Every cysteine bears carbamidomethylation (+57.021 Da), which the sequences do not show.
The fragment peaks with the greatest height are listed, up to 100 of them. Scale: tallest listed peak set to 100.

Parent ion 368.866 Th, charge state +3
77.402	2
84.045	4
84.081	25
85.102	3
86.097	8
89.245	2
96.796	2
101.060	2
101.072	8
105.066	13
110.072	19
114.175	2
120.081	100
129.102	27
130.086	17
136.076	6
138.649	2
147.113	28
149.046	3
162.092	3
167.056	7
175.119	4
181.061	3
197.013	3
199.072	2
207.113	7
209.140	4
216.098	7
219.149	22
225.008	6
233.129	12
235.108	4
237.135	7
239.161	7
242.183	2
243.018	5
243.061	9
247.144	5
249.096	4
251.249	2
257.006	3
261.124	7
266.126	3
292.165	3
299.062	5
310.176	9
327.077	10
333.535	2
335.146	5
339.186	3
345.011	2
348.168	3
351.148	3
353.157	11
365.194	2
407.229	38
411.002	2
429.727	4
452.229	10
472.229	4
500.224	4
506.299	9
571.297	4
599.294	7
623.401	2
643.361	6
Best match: VFSQHVPYK (confidence 0.99)
Calculated mass: 1103.5764 Da | Matched intensity: 76% | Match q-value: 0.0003 | Protein match: Uncharacterized protein (CHLRE_17g721800v5, A0A2K3CQD9) | Neutral mass: 1103.576 Da | Order taken from the database: V1-F2, S3-Q4
Annotated peaks:
- imm F, 120.08
- y3, 407.23
- y1, 147.11
- y1-H2O, 129.10
- imm K-NH3, 84.08
- a2, 219.15
- imm H, 110.07
- y1-NH3, 130.09
- internal PY-CO, 233.13
- internal SQH, 353.16
- internal SQHV, 452.23
- y2, 310.18
- y4, 506.30
- imm Q, 101.07
- internal FS-CO, 207.11
- internal PY, 261.12
- internal HV, 237.14
- b5, 599.29
- internal SQ, 216.10
- imm Y, 136.08
- y5, 643.36
- b2, 247.14
- internal SQH-H2O, 335.15
- internal FSQH, 500.22
- a5, 571.30
- imm Q-NH3, 84.05
- internal FS, 235.11
- internal HV-CO, 209.14
- y7++, 429.73
- internal QH, 266.13
- y2-H2O, 292.17
- internal QHV, 365.19

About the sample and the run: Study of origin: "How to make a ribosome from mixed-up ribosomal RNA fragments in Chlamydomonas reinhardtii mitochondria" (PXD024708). This sample is of Chlamydomonas reinhardtii origin. The digest was prepared with trypsin. Recorded on Q Exactive.